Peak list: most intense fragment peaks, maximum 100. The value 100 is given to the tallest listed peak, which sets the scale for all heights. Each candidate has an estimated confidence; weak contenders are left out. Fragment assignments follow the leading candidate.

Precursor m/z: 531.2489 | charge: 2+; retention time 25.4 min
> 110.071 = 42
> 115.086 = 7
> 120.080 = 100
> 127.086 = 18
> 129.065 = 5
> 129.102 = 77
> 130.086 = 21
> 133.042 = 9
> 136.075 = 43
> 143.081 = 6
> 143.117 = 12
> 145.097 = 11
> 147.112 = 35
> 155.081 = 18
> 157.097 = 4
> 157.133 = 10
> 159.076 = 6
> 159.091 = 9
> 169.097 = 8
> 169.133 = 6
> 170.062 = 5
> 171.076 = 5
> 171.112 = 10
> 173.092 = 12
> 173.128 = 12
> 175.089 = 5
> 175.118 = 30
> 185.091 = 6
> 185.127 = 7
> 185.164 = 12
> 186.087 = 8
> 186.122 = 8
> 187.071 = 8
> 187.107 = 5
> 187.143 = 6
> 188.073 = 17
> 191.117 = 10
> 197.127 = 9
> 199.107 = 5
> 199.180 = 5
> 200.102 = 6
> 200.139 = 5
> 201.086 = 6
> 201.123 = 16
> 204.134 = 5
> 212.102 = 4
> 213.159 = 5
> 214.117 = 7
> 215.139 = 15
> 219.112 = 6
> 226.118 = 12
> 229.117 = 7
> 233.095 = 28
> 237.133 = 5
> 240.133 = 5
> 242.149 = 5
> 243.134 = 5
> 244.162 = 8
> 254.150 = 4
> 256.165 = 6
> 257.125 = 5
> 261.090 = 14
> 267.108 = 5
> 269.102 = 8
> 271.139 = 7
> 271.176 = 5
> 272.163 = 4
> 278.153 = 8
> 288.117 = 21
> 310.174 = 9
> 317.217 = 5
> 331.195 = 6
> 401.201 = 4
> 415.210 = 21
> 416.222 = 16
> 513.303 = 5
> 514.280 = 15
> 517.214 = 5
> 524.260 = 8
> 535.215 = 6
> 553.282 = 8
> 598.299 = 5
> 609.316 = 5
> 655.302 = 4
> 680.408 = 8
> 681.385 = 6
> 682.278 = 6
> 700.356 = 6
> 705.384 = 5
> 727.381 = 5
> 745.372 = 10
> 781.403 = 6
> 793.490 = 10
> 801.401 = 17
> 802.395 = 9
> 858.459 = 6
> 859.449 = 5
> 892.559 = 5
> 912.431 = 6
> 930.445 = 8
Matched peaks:
y1 +K 147.112
y2 +M 278.153
y3 +H 415.210
y4 +V 514.280
y5 +W 700.356
y6 +T 801.401
y6²⁺ 401.201
y7 +E 930.445
b2 +ME 261.090
y1-H2O 129.102
y1-NH3 130.086
y7-H2O 912.431
a2 233.095
internal TWVH 524.260
Imm-H 110.071
Imm-W 159.091
Best candidate: METWVHMK, 0.99
Molecular formula: C47H72N12O12S2
Monoisotopic mass: 1060.4834 Da
Backbone bonds with an ion: 7 of 7
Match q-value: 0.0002

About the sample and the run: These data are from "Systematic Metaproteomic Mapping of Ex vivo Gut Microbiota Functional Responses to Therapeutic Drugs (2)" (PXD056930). Sample conditions: organism: human gut metagenome; material: feces (ex vivo cultured gut microbiota). Cleaved with trypsin. Acquired on Orbitrap Exploris 480 with HCD.